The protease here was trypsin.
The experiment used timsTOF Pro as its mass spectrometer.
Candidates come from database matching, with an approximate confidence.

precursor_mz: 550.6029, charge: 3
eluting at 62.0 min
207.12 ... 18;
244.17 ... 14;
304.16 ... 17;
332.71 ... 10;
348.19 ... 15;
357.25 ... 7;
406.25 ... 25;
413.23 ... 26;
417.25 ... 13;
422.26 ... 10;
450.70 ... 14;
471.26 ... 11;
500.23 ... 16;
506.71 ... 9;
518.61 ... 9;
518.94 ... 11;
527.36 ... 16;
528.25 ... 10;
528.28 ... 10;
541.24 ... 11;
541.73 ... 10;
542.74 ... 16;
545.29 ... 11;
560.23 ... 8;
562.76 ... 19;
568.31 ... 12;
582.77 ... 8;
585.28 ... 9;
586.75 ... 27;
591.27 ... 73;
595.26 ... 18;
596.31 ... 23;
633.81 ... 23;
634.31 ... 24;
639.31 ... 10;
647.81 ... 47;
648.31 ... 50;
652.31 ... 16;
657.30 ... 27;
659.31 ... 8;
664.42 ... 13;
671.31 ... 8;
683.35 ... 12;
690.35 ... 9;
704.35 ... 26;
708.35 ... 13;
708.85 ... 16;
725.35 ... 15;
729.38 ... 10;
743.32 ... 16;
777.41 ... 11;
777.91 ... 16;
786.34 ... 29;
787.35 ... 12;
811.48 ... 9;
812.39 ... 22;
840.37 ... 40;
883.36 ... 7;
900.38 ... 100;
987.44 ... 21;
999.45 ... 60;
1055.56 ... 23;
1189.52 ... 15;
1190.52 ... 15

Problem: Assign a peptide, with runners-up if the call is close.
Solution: SFLIW[+3.9949]VNEEDHTR
Estimated probability: 90%
Next best: nothing close

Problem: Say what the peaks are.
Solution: y3 413.23 | y3^2 207.12 | y4 528.25 | y5 657.30 | y6 786.34 | y7 900.38 | y7^2 450.70 | y8 999.45 | y8^2 500.23 | y9 1189.52 | y9^2 595.26 | y11^2 708.35 | b3 348.19 | y7-17 883.36 | y9-17^2 586.75 | int. LIW[+3.9949] 417.25 | y11^2 iso1 708.85 | y9 iso1 1190.52

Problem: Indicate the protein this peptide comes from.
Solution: Creatine kinase U-type, mitochondrial (CKMT1A, P12532), residues 257 to 269.

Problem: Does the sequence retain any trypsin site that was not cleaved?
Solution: No, none.

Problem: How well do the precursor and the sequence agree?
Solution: Calc. m/z 550.6021, error +1.4 ppm.